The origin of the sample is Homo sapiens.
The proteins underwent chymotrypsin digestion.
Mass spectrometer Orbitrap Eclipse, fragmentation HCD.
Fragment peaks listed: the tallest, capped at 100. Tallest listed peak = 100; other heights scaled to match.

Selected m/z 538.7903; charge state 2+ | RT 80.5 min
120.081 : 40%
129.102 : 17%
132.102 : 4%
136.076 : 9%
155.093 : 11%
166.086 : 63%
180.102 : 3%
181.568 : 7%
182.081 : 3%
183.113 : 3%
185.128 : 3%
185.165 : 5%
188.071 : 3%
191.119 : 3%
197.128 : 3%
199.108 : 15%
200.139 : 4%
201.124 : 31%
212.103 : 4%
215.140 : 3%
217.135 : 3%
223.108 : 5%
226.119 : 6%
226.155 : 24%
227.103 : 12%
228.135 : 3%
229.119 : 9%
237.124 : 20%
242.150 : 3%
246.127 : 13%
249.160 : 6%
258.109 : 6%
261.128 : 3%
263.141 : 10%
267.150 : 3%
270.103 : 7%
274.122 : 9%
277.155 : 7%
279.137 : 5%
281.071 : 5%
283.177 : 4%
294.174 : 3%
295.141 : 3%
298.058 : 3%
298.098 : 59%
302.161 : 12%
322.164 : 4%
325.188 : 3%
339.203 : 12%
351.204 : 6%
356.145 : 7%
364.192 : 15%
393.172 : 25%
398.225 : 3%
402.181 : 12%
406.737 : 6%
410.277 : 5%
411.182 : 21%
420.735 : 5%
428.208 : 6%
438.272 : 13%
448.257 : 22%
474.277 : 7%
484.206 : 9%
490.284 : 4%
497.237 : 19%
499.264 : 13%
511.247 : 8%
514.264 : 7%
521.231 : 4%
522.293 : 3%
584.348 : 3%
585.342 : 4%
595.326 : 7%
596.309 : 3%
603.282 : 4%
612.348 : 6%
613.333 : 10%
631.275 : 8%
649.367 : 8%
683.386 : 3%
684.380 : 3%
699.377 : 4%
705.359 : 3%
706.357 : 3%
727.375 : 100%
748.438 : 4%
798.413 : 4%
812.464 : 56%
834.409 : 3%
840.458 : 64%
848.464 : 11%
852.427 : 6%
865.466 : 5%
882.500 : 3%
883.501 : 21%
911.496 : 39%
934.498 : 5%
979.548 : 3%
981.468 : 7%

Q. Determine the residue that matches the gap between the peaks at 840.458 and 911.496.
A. The spacing comes out at 71.038. That corresponds to alanine (A), residue mass 71.037.

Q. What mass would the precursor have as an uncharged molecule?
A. 1075.566 Da [(m/z − 1.00728) × 2].

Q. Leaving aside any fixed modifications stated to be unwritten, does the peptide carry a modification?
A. No modification to report.

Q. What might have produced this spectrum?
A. DIERVNIAF (high)

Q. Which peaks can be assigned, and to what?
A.
166.09 → y1
237.12 → y2
848.46 → y7
229.12 → b2
514.26 → b4
613.33 → b5
727.38 → b6
364.19 → b6++
840.46 → b7
420.74 → b7++
911.50 → b8
497.24 → b4-NH3
595.33 → b5-H2O
596.31 → b5-NH3
201.12 → a2
699.38 → a6
812.46 → a7
883.50 → a8
499.26 → internal-ERVN
120.08 → immonium F

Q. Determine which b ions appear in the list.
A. b2, b4, b5, b6, b7 and b8.

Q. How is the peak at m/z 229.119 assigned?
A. Identity of m/z 229.119: b2 - the first 2 residues (DI), charge 1+.

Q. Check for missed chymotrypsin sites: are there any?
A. No missed cleavages.